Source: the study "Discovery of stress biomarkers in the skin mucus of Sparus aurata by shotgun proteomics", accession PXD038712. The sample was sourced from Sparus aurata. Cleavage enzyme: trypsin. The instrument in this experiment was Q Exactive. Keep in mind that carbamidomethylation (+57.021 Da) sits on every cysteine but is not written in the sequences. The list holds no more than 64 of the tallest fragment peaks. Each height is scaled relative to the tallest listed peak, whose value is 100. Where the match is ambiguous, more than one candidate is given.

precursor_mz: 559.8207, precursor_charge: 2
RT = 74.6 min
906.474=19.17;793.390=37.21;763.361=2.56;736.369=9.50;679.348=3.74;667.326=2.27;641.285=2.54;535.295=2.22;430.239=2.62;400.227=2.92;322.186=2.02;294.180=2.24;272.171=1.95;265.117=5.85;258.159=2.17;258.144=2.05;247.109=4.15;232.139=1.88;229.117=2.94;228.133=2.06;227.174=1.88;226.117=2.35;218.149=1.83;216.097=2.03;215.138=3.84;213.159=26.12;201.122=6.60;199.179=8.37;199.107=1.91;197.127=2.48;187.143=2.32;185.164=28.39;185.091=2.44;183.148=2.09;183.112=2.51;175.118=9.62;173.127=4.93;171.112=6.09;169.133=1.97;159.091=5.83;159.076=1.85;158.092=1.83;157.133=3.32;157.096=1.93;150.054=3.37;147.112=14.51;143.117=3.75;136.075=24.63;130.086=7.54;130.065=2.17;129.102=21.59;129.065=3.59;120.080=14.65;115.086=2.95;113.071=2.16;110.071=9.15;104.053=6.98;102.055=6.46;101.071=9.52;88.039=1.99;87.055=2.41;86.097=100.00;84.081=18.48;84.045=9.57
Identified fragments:
  86.10 L/I immonium
  793.39 y9+
  185.16 a2+
  213.16 b2+
  129.10 int(VG-CO)
  906.47 y10+
  120.08 F immonium
  175.12 y1+
  736.37 y8+
  199.18 int(LI-CO)
  171.11 int(IG)
  143.12 int(IG-CO)
  679.35 y7+
  535.30 y5+
  228.13 int(IGG)
  157.10 int(VG)
  232.14 y2+
  227.17 int(LI)
  158.09 y1-NH3+
Best match: VLIGGGSGFVGR [confident, 99%]
PTMs: none; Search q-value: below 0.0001; Species: Sparus aurata; Precursor neutral mass: 1117.627 Da; Residues whose order the peaks leave open: V1-L2, G6-S7, G8-V10